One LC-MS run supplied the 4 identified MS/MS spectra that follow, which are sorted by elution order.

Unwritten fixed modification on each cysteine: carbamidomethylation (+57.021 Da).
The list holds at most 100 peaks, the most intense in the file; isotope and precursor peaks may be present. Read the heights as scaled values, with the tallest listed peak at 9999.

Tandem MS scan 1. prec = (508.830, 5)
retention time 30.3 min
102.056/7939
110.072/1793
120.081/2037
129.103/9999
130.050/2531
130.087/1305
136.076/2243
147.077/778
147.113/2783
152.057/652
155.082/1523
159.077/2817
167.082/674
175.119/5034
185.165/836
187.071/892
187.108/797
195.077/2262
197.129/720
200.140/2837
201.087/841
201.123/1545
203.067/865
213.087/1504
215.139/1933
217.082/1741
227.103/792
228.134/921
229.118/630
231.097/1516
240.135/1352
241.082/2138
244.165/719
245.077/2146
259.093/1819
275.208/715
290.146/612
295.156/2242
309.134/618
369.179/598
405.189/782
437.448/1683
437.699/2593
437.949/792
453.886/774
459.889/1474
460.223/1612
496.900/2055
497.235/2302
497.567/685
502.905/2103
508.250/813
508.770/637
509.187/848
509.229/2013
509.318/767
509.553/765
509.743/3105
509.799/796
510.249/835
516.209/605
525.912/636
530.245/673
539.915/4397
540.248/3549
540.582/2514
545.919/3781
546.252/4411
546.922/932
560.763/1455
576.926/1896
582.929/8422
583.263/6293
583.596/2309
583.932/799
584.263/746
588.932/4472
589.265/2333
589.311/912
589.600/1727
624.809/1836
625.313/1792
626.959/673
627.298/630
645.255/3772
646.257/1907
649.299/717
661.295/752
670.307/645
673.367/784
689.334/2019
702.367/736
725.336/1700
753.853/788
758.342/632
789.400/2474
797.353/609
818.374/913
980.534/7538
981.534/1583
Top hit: EM(ox)KEELEEEEKMREDGGGKDR - confident, 98%
Source protein: Rhomboid-related protein 2 (RHBDL2, Q9NX52)
What each peak is:
mz,ion
102.056,a1
175.119,y1
213.087,b2-CH4SO
290.146,y2
295.156,y6^2+
459.889,y12^3+
460.223,y12^3+ 13C
502.905,y13^3+
516.209,b4-H2O
545.919,y14^3+
546.252,y14^3+ 13C
560.763,y10^2+
588.932,y15^3+
589.265,y15^3+ 13C
589.311,y6
589.600,y15^3+ 13C2
624.809,y11^2+
625.313,y11^2+ 13C
645.255,b5-H2O
646.257,b5-H2O 13C
689.334,y12^2+
753.853,y13^2+
758.342,b6-H2O
818.374,y14^2+

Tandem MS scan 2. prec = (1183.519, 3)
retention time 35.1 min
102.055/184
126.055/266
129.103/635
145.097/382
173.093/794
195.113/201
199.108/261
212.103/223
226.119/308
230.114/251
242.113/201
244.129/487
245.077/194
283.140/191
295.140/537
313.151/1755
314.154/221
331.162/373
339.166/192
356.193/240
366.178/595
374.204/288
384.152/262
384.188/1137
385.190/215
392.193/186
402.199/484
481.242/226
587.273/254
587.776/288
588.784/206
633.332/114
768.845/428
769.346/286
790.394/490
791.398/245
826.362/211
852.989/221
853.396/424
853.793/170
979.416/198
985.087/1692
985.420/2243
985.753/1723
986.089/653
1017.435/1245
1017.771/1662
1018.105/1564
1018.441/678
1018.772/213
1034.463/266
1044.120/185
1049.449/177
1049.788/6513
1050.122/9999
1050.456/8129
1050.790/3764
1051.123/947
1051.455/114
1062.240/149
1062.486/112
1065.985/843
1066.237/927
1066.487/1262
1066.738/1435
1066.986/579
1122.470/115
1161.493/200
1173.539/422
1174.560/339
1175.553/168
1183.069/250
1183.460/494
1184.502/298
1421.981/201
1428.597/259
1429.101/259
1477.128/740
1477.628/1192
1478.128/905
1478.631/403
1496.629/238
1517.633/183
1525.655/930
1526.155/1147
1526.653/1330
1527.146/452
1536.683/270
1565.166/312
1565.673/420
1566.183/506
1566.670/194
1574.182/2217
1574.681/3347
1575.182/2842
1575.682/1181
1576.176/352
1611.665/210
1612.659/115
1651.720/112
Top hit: TAASAPPPPSEEAVSSSSEDDSGTDREEEGSVSQR - fairly confident, 90%
Source protein: Polyphosphoinositide phosphatase (FIG4, Q92562)
What each peak is:
mz,ion
102.055,imm E
145.097,a2
173.093,b2
212.103,int AAS-H2O
226.119,b3-H2O
230.114,int AAS
244.129,b3
313.151,b4-H2O
314.154,b4-H2O 13C
331.162,b4
374.204,a5
384.188,b5-H2O
385.190,b5-H2O 13C
402.199,b5
481.242,b6-H2O
633.332,y6
768.845,y14^2+
769.346,y14^2+ 13C
826.362,y15^2+
1122.470,y21^2+
1428.597,y27^2+
1429.101,y27^2+ 13C
1477.128,y28^2+
1477.628,y28^2+ 13C
1478.128,y28^2+ 13C2
1478.631,y28^2+ 13C3
1525.655,y29^2+
1526.155,y29^2+ 13C
1526.653,y29^2+ 13C2
1527.146,y29^2+ 13C3
1536.683,y14
1565.166,y30-H2O^2+
1565.673,y30-H2O^2+ 13C
1566.183,y30-H2O^2+ 13C2
1574.182,y30^2+
1574.681,y30^2+ 13C
1575.182,y30^2+ 13C2
1575.682,y30^2+ 13C3
1651.720,y15

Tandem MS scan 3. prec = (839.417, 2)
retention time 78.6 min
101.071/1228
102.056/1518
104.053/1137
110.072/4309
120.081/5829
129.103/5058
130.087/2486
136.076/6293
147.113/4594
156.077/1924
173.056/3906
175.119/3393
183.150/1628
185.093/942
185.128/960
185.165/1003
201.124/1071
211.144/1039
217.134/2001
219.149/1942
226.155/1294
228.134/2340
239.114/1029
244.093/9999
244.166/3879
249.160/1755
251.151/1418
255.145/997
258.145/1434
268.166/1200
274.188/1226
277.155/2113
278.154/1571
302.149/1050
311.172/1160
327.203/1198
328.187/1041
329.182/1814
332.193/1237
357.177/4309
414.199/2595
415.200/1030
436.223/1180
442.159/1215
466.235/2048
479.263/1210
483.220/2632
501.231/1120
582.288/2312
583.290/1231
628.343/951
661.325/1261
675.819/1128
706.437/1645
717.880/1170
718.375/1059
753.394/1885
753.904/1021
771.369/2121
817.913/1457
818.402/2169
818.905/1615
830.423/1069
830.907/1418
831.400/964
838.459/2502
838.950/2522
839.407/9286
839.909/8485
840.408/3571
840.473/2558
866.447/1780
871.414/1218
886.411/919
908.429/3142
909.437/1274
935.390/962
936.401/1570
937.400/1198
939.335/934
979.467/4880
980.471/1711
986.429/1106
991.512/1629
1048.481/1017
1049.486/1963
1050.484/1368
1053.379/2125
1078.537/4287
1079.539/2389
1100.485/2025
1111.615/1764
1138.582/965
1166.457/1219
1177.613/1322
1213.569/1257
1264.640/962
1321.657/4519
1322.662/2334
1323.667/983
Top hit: (carb)-EALGSVVAHSTFSAMK - confident, 99%
Source protein: Sulfotransferase 2B1 (SULT2B1, O00204)
What each peak is:
mz,ion
102.056,imm E
104.053,imm M
110.072,imm H
120.081,imm F
129.103,y1-H2O
130.087,y1-NH3
147.113,y1
173.056,b1
185.128,int AL
244.093,b2
258.145,int LGS
278.154,y2
329.182,a3
357.177,b3
414.199,b4
415.200,b4 13C
436.223,y4
483.220,b5-H2O
501.231,b5
582.288,b6-H2O
583.290,b6-H2O 13C
717.880,y14^2+
753.394,y15^2+
771.369,y7
830.907,precursor-NH3^2+
908.429,y8
909.437,y8 13C
979.467,y9
980.471,y9 13C
1078.537,y10
1079.539,y10 13C
1177.613,y11
1264.640,y12
1321.657,y13
1322.662,y13 13C
1323.667,y13 13C2

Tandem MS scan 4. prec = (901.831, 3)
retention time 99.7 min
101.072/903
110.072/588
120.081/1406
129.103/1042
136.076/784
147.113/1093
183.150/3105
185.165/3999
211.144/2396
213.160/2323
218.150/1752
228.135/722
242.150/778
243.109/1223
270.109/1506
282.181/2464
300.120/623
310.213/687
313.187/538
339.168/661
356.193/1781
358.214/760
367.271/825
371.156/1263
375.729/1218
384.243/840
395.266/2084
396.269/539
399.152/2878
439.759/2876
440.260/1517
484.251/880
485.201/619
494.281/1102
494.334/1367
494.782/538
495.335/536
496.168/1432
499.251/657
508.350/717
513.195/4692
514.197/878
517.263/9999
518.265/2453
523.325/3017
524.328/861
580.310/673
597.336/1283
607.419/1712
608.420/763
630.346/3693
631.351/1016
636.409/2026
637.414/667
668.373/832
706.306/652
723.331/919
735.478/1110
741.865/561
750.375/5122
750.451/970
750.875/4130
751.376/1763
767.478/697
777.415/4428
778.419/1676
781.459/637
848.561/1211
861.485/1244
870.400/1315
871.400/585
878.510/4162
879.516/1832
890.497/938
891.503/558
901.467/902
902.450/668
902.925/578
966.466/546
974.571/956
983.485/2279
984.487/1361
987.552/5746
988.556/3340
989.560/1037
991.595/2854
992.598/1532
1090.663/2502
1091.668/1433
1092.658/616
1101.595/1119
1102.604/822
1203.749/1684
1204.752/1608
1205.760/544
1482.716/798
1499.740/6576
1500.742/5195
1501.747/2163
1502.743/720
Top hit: IVPIAIQLNQIPGDENPIFLPSDAK selected as M+1 - fairly confident, 90%
Source protein: Polyunsaturated fatty acid 5-lipoxygenase (ALOX5, P09917)
What each peak is:
mz,ion
101.072,imm Q
120.081,imm F
129.103,y1-H2O
147.113,y1
183.150,int PI-CO
185.165,a2
211.144,int PI
213.160,b2
218.150,y2
228.135,int LN
242.150,int IQ
243.109,int NQ
270.109,int PGD
282.181,int PIA
300.120,int PSD
310.213,b3
313.187,int AIQ
356.193,int QLN
358.214,int PIF
371.156,int PSDA
395.266,int PIAI
396.269,int PIAI 13C
399.152,int PGDE
484.251,int QLNQ
494.281,y9^2+
494.334,b5
494.782,y9^2+ 13C
495.335,b5 13C
499.251,y5-H2O
513.195,int PGDEN
514.197,int PGDEN 13C
517.263,y5
518.265,y5 13C
523.325,int PIAIQ
524.328,int PIAIQ 13C
607.419,b6
608.420,b6 13C
630.346,y6
631.351,y6 13C
636.409,int PIAIQL
637.414,int PIAIQL 13C
735.478,b7
741.865,y14-NH3^2+
750.375,y14^2+
750.875,y14^2+ 13C
751.376,y14^2+ 13C2
777.415,y7
778.419,y7 13C
848.561,b8
890.497,y8
891.503,y8 13C
987.552,y9
988.556,y9 13C
989.560,y9 13C2
1090.663,b10
1091.668,b10 13C
1101.595,y10
1102.604,y10 13C
1203.749,b11
1204.752,b11 13C
1205.760,b11 13C2
1482.716,y14-NH3
1499.740,y14
1500.742,y14 13C
1501.747,y14 13C2
1502.743,y14 13C3

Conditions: Sample species: Homo sapiens. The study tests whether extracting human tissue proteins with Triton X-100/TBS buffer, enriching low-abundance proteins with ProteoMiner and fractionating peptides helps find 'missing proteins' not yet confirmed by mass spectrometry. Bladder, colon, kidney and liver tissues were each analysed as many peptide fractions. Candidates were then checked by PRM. Sample conditions: material: bladder tissue; method: LC-MS/MS, Q Exactive HF. Protein digestion was performed with trypsin. Fragmentation mode: HCD.